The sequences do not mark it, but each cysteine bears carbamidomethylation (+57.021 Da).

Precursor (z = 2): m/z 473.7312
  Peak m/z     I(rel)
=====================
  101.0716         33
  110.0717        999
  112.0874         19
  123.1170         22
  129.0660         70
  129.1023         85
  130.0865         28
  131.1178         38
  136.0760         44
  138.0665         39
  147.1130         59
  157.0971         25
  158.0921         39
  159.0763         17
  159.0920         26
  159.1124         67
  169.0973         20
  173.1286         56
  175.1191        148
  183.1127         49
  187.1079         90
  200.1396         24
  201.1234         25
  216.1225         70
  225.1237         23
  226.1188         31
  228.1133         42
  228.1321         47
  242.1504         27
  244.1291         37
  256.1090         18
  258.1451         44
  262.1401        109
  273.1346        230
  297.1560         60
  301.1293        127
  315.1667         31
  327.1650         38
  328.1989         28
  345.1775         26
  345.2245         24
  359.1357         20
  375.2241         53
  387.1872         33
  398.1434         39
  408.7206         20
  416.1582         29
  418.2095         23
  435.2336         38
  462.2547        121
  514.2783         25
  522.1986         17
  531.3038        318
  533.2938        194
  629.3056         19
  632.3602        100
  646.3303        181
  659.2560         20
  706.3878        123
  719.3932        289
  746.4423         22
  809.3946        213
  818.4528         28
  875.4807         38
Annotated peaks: imm H = 110.07, imm R-NH3 = 112.09, imm Y = 136.08, y1-NH3 = 158.09, imm W = 159.09, y1 = 175.12, a2 = 273.13, b2 = 301.13, y3-NH3 = 328.20, y3 = 345.22, int DWG = 359.14, b3-H2O = 398.14, b3 = 416.16, y4-NH3 = 514.28, int YDWG = 522.20, y4 = 531.30, y5-NH3 = 629.31, y5 = 646.33, b5 = 659.26, y6 = 809.39
Proposed sequence: HYDWGLR
Estimated confidence: 0.99
Formula: C44H59N13O11; Error: +2.3 ppm; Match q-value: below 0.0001; Measured neutral mass: 945.448 Da; Order not shown by the fragments: none
Probable second peptide in the scan: AGVSVASLDK, charge 2, m/z 473.76; its peaks: b2 = 129.07, y1 = 147.11, b3 = 228.13, y2 = 262.14, b4 = 315.17, y3 = 375.22, y4 = 462.25, y5 = 533.29, y6 = 632.36, y7 = 719.39, y9 = 875.48

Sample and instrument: Sample source (organism): Chlamydomonas reinhardtii. Digest: trypsin. For these measurements the instrument was Q Exactive HF and fragmentation was done by HCD.